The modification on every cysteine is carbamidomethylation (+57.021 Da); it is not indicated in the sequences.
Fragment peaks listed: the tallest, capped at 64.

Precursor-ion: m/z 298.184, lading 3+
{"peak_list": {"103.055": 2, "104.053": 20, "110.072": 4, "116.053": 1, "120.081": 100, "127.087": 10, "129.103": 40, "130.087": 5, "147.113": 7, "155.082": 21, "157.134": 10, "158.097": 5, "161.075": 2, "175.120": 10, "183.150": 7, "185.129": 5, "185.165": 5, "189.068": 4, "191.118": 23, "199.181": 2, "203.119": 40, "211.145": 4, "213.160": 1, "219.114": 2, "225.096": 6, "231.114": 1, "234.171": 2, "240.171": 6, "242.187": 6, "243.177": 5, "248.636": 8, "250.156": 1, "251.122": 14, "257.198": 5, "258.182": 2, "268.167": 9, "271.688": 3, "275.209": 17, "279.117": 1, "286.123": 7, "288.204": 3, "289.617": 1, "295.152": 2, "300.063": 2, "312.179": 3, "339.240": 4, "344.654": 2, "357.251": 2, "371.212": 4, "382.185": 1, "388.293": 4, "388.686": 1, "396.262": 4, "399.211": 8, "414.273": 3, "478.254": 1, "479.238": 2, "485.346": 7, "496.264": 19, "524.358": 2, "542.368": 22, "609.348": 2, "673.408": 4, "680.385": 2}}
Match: VLALPSHR (prob. 90%)
Mods: none
Formula: C40H69N13O10
Theoretical neutral mass: 891.5290 Da
Share of listed intensity explained: 13%
Cleavages seen: 6 of 7
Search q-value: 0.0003
Observed mass: 891.530 Da
Residues the ladder does not order: V1-L2
Ion assignments: y4 (496.264) | y1 (175.120) | y3 (399.211) | y4^2 (248.636) | a2 (185.165) | imm H (110.072) | y2 (312.179) | y4-NH3 (479.238) | y5 (609.348) | y2-NH3 (295.152) | y6 (680.385) | y4-H2O (478.254) | y3-NH3 (382.185) | b2 (213.160)
Probably co-isolated: AFMGPLKK (3+, m/z 297.84): y1 (147.113) | b2 (219.114) | y2 (275.209) | y3 (388.293) | y4 (485.346) | y5 (542.368) | y6 (673.408)

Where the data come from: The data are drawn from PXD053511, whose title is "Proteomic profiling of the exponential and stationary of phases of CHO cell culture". In terms of species, the sample is from Cricetulus griseus. Recorded for this sample: strain: CHO-K1GS (non-antibody producing); material: cell pellet; medium: CD FortiCHO with 4 mM L-glutamine; treatment: cycloheximide before harvest; dose: 100 µg/ml for 5 min; time: 96 h (exponential phase). The protease used was trypsin. How were the spectra acquired? On Orbitrap Eclipse, using HCD.